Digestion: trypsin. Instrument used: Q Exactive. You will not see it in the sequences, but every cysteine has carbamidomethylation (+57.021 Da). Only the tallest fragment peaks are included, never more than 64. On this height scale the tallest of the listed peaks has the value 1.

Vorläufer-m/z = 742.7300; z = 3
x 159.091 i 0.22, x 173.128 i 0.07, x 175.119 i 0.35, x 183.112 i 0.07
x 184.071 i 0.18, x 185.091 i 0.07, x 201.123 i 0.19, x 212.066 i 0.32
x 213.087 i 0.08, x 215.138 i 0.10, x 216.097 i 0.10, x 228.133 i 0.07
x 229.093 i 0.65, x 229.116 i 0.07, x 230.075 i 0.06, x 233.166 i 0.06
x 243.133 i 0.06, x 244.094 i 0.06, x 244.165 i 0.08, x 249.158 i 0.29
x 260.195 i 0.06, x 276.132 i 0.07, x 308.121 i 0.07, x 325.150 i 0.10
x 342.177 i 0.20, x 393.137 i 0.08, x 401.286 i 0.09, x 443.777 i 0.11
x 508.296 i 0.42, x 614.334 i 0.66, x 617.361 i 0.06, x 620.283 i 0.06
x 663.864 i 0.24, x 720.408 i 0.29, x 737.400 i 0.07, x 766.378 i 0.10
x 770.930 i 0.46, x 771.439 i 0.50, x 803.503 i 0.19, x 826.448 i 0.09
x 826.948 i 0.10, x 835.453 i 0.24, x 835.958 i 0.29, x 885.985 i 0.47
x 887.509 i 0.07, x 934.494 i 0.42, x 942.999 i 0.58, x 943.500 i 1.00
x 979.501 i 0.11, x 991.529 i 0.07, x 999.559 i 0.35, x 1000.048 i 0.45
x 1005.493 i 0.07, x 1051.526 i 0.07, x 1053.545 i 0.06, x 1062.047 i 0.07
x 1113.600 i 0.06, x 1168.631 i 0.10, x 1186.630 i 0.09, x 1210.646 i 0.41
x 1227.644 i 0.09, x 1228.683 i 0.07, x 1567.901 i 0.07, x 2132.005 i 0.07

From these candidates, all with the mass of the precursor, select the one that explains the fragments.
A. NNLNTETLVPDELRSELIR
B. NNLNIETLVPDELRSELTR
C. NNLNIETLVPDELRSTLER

Select A (NNLNTETLVPDELRSELIR).

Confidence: confident, 99%
Ion assignments: 943.500 y16^2+ 13C; 614.334 y10^2+; 229.093 b2; 942.999 y16^2+; 771.439 y13^2+ 13C; 885.985 y15^2+; 770.930 y13^2+; 508.296 y8^2+; 934.494 y16-NH3^2+; 1210.646 y10-NH3; 175.119 y1; 999.559 y17^2+; 212.066 b2-NH3; 720.408 y12^2+; 835.958 y14^2+ 13C; 835.453 y14^2+; 663.864 y11^2+; 342.177 b3; 443.777 y7^2+; 325.150 b3-NH3; 215.138 internal TL; 216.097 internal NT; 826.948 y14-NH3^2+; 401.286 y3; 826.448 y14-H2O^2+; 213.087 internal PD; 185.091 internal PD-CO; 228.133 internal NL; 617.361 y5; 1113.600 y9-NH3; 243.133 internal EL